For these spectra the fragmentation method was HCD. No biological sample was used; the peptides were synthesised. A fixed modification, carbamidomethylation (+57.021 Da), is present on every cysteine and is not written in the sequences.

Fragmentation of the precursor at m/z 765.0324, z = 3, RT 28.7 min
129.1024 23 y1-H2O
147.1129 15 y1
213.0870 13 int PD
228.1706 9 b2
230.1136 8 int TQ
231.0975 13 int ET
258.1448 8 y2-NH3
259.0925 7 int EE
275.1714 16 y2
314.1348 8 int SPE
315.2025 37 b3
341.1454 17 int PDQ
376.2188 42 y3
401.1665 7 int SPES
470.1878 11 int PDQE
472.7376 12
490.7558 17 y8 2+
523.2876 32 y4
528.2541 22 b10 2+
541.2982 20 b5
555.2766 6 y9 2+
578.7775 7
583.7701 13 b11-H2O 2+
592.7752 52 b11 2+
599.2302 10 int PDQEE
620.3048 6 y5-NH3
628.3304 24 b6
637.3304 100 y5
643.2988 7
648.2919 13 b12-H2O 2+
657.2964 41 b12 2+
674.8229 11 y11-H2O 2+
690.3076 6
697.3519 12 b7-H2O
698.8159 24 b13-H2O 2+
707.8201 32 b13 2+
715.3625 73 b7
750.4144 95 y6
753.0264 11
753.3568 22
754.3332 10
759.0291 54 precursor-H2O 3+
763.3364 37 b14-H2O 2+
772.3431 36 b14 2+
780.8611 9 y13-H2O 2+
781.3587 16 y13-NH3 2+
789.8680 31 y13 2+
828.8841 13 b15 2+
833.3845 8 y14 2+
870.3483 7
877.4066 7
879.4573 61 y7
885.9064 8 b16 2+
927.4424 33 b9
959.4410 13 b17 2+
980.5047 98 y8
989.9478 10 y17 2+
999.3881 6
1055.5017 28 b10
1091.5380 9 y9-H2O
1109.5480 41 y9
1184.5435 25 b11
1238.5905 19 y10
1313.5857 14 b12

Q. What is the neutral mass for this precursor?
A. 2292.075 Da, calculated as (m/z − 1.00728) × 3.

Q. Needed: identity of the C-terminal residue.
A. Lysine, i.e. K.

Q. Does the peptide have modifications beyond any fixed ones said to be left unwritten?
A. No, none to report.

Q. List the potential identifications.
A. KVSPESSPDQEETEINFTQK
ID confidence: confident
Next best: none

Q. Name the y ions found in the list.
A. y1, y2, y3, y4, y5, y6, y7, y8, y9, y10, y13, y14 and y17.